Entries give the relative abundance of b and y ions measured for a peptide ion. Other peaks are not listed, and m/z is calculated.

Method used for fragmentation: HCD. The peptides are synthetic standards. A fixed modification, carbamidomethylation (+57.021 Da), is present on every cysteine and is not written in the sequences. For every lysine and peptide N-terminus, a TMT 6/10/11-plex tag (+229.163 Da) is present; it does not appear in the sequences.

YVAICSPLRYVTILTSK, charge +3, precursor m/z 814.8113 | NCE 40
<pre>
[376.276 909] (y(1))
[393.234 999] (b(1))
[463.308 480] (y(2))
[492.302 589] (b(2))
[563.339 889] (b(3))
[564.355 769] (y(3))
[645.366 290] (b(9)^2+)
[655.406 50] (y(9)^2+)
[676.423 519] (b(4))
[677.440 649] (y(4))
[726.897 30] (b(10)^2+)
[760.474 100] (y(11)^2+)
[776.431 70] (b(11)^2+)
[790.524 290] (y(5))
[803.990 90] (y(12)^2+)
[826.955 190] (b(12)^2+)
[836.454 370] (b(5))
[883.497 200] (b(13)^2+)
[884.005 340] (y(13)^2+)
[891.571 380] (y(6))
[923.486 490] (b(6))
[940.039 200] (b(14)^2+)
[940.547 250] (y(14)^2+)
[976.066 330] (y(15)^2+)
[990.640 170] (y(7))
[1025.600 370] (y(16)^2+)
[1133.623 110] (b(8))
[1153.703 170] (y(8))
[1767.004 40] (y(13))
</pre>

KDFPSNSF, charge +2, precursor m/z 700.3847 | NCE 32
<pre>
[166.086 81] (y(1))
[253.118 129] (y(2))
[367.161 32] (y(3))
[473.792 193] (b(4)^2+)
[517.308 354] (b(5)^2+)
[551.246 274] (y(5))
[574.329 886] (b(6)^2+)
[587.428 113] (b(1))
[617.845 628] (b(7)^2+)
[698.314 322] (y(6))
[702.455 999] (b(2))
[849.523 338] (b(3))
[1033.608 129] (b(5))
[1147.651 81] (b(6))
</pre>

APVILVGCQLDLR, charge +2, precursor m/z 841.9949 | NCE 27
<pre>
[175.119 90] (y(1))
[288.203 999] (y(2))
[301.207 959] (b(1))
[398.260 20] (b(2))
[403.230 30] (y(3))
[497.328 100] (b(3))
[516.314 10] (y(4))
[610.413 140] (b(4))
[644.373 10] (y(5))
[691.895 80] (y(12)^2+)
[723.497 140] (b(5))
[804.403 20] (y(6))
[822.565 170] (b(6))
[861.425 160] (y(7))
[879.586 30] (b(7))
[960.493 90] (y(8))
[1073.577 90] (y(9))
[1167.676 10] (b(9))
[1186.661 50] (y(10))
[1280.760 10] (b(10))
[1382.782 380] (y(12))
[1395.787 240] (b(11))
</pre>

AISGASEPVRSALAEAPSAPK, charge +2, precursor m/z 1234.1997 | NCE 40
<pre>
[301.207 270] (b(1))
[376.276 180] (y(1))
[414.291 140] (b(2))
[473.328 999] (y(2))
[501.323 70] (b(3))
[544.366 130] (y(3))
[558.345 100] (b(4))
[629.382 110] (b(5))
[631.398 30] (y(4))
[716.414 80] (b(6))
[728.450 240] (y(5))
[799.488 130] (y(6))
[811.975 90] (y(14)^2+)
[834.960 130] (b(15)^2+)
[845.457 230] (b(7))
[870.478 90] (b(16)^2+)
[928.530 30] (y(7))
[942.509 30] (b(8))
[962.521 100] (b(18)^2+)
[984.042 50] (y(18)^2+)
[998.039 40] (b(19)^2+)
[999.567 30] (y(8))
[1027.558 20] (y(19)^2+)
[1041.578 30] (b(9))
[1084.100 30] (y(20)^2+)
[1622.943 40] (y(14))
[1668.912 80] (b(15))
[1967.076 60] (y(18))
</pre>

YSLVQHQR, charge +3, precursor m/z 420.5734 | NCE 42
<pre>
[175.119 609] (y(1))
[220.622 100] (y(3)^2+)
[303.178 400] (y(2))
[440.236 490] (y(3))
[479.271 30] (b(6)^2+)
[480.266 999] (b(2))
[568.295 430] (y(4))
[593.350 310] (b(3))
[667.363 90] (y(5))
[692.418 40] (b(4))
</pre>